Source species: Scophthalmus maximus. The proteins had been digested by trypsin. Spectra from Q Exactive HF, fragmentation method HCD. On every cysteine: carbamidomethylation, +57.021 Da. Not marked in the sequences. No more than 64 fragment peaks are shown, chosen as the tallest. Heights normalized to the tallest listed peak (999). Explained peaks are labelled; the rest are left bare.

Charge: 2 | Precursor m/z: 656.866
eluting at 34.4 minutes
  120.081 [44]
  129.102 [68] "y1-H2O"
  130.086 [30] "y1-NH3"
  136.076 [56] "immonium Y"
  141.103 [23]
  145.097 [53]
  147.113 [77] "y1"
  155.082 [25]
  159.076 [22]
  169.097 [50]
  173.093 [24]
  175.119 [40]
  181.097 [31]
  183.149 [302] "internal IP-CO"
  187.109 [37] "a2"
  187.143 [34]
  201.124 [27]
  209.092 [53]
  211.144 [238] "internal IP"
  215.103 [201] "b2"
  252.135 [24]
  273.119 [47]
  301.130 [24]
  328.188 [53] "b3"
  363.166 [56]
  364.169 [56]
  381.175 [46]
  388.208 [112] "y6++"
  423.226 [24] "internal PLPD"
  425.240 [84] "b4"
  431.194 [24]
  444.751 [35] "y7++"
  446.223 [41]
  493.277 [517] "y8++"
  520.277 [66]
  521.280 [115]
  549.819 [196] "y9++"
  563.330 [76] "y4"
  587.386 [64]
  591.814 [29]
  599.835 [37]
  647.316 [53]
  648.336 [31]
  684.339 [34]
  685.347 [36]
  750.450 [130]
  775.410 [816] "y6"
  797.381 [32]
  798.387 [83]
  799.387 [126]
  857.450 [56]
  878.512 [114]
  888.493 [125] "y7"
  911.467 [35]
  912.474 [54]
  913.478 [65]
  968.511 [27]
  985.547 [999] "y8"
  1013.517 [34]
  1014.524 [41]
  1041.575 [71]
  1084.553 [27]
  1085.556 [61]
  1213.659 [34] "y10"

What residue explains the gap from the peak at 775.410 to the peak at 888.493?
Measured gap 113.083 versus residue mass 113.084: a match to leucine or isoleucine (L/I).

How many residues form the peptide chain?
The peptide has 11 residues.

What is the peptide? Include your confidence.
VDIPLPDRPYK
ID confidence: near certain
Could also be: -
Probable co-eluting peptide: TGNYQYSVILR, charge 2, m/z 657.34; its peaks: 159.076 (b2), 175.119 (y1), 273.119 (b3), 587.386 (y5), 750.450 (y6), 878.512 (y7), 1041.575 (y8)